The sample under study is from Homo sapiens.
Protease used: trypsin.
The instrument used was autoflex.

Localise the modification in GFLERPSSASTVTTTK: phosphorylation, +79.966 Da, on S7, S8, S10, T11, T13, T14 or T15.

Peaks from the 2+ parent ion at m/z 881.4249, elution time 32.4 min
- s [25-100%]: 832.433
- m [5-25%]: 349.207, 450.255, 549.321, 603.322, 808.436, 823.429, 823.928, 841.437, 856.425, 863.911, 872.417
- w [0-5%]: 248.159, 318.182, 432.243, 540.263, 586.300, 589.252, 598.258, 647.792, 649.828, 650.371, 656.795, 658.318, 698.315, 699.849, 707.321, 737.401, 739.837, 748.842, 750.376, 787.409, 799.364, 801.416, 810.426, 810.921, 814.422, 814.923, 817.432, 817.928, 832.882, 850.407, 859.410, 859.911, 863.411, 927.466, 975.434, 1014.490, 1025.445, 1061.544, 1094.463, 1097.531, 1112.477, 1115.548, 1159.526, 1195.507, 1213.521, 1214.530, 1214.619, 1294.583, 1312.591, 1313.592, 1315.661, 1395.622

S8 is the site: GFLERPSS(ph)ASTVTTTK. On the basis of b7 at 787.409 and y9 at 975.434, the site that fits is S8, not S7. A modification at S8 accounts for y7 at 737.401, y8 at 808.436 and b9 at 1025.445, whereas one at S10 does not. Ion evidence (y6 at 650.371, y7 at 737.401 and y8 at 808.436) fits S8, not T11.

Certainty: 0.98
Assignments:
m/z 248.159: y2
m/z 318.182: b3
m/z 349.207: y3
m/z 432.243: y4-H2O
m/z 450.255: y4
m/z 549.321: y5
m/z 586.300: b5-NH3
m/z 598.258: b11-H2O++
m/z 603.322: b5
m/z 647.792: b12-H2O++
m/z 650.371: y6
m/z 656.795: b12++
m/z 658.318: y12++
m/z 698.315: b13-H2O++
m/z 707.321: b13++
m/z 737.401: y7
m/z 748.842: b14-H2O++
m/z 787.409: b7
m/z 799.364: b15-H2O++
m/z 808.436: y8
m/z 832.433: precursor-H3PO4++
m/z 856.425: b8-H3PO4
m/z 872.417: precursor-H2O++
m/z 927.466: b9-H3PO4
m/z 975.434: y9
m/z 1014.490: b10-H3PO4
m/z 1025.445: b9
m/z 1061.544: y11-H3PO4
m/z 1094.463: b10-H2O
m/z 1112.477: b10
m/z 1115.548: b11-H3PO4
m/z 1159.526: y11
m/z 1195.507: b11-H2O
m/z 1213.521: b11
m/z 1214.619: b12-H3PO4
m/z 1294.583: b12-H2O
m/z 1312.591: b12
m/z 1313.592: b12 isotope
m/z 1315.661: b13-H3PO4
m/z 1395.622: b13-H2O